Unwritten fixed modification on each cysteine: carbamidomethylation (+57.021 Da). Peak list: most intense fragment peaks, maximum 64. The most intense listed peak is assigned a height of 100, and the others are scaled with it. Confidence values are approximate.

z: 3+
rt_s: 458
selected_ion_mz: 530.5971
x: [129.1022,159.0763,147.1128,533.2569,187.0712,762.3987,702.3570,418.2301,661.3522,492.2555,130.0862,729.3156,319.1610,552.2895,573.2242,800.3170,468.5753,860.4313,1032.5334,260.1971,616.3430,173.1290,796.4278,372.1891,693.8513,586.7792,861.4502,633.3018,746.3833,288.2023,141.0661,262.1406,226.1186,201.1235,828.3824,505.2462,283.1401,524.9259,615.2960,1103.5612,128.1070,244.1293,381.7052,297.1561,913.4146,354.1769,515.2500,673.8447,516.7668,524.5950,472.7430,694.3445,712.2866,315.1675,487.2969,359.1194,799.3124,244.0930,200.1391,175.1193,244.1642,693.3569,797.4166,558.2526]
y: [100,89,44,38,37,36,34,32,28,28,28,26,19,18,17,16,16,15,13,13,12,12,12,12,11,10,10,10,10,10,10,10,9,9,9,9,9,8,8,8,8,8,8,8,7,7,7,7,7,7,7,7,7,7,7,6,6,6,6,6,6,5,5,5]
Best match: DAGDKAGNVTKDVGDK (confident)
Modified residues: none
Elemental formula: C64H108N20O27
Calculated monoisotopic mass: 1588.7693 Da
Matched intensity: 77%
Bond coverage: 14 of 15
Protein match: Uncharacterized protein (ASPBRDRAFT_191808, A0A1L9UV60)
Residues: 112-127
Organism: Aspergillus brasiliensis
Measured neutral mass: 1588.769 Da
Fragment matches: 129.1022 -> y1-H2O; 130.0862 -> y1-NH3; 147.1128 -> y1; 159.0763 -> a2; 173.1290 -> internal VT-CO; 187.0712 -> b2; 200.1391 -> internal KA; 201.1235 -> internal VT; 244.0930 -> b3; 244.1293 -> y2-H2O; 262.1406 -> y2; 315.1675 -> internal DKA; 319.1610 -> y3; 359.1194 -> b4; 372.1891 -> internal AGDK; 381.7052 -> y7^2+; 418.2301 -> y4; 468.5753 -> y14^3+; 492.2555 -> y15^3+; 515.2500 -> y5-H2O; 516.7668 -> y10^2+; 524.5950 -> parent-H2O^3+; 524.9259 -> parent-NH3^3+; 533.2569 -> y5; 552.2895 -> y11^2+; 558.2526 -> b6; 586.7792 -> b12^2+; 616.3430 -> y12^2+; 661.3522 -> y6; 673.8447 -> y13^2+; 693.3569 -> y14-H2O^2+; 693.8513 -> y14-NH3^2+; 702.3570 -> y14^2+; 712.2866 -> b8-NH3; 729.3156 -> b8; 762.3987 -> y7; 828.3824 -> b9; 1032.5334 -> y10; 1103.5612 -> y11

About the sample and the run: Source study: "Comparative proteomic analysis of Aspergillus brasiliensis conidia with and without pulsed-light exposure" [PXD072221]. The biological material was derived from Aspergillus brasiliensis CBS 101740. Experimental condition: strain: CBS 101740; material: conidia; treatment: untreated control; dose: 0 J/cm2. Protease used: trypsin. Acquired on Q Exactive HF.